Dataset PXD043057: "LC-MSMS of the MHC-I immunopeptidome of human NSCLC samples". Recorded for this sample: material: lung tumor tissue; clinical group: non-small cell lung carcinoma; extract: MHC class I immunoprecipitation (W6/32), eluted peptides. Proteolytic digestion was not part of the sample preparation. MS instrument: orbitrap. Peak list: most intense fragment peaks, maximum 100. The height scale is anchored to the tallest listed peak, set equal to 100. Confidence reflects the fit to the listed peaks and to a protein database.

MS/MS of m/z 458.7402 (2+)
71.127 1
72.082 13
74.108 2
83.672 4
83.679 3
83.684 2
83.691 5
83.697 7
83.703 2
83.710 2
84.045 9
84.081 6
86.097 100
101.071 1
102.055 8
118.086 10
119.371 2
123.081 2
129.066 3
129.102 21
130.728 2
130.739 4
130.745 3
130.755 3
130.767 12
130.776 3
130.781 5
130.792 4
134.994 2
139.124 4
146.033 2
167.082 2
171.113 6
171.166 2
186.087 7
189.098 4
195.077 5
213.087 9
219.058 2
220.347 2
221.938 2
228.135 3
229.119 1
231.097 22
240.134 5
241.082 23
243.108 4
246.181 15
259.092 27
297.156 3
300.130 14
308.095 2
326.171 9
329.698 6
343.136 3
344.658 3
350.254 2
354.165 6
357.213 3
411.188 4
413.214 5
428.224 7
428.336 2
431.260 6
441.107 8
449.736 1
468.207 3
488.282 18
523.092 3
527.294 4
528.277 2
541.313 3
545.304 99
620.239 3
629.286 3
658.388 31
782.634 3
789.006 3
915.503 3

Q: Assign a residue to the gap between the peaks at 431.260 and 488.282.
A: The gap equals 57.022 and corresponds to glycine (G), which has a residue mass of 57.021.

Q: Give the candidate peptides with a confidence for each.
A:
- EEIGGGQKV 99%

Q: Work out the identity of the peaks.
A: 118.09 [y1]; 246.18 [y2]; 431.26 [y4]; 488.28 [y5]; 545.30 [y6]; 658.39 [y7]; 329.70 [y7^2+]; 259.09 [b2]; 357.21 [y3-NH3]; 528.28 [y6-NH3]; 241.08 [b2-H2O]; 354.17 [b3-H2O]; 411.19 [b4-H2O]; 468.21 [b5-H2O]; 102.06 [a1]; 231.10 [a2]; 449.74 [parent-H2O^2+]; 171.11 [IG internal]; 186.09 [GQ internal]; 228.14 [IGG internal]; 243.11 [GGQ internal]; 300.13 [GGGQ internal]; 72.08 [V immonium]; 84.05 [E-H2O immonium]; 84.08 [K-NH3 immonium]; 86.10 [L/I immonium]; 101.07 [Q immonium]

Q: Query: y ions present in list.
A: y1, y2, y4, y5, y6 and y7.

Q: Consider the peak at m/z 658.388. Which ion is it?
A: The peak at m/z 658.388 belongs to y7, i.e. the last 7 residues (IGGGQKV), charge 1+.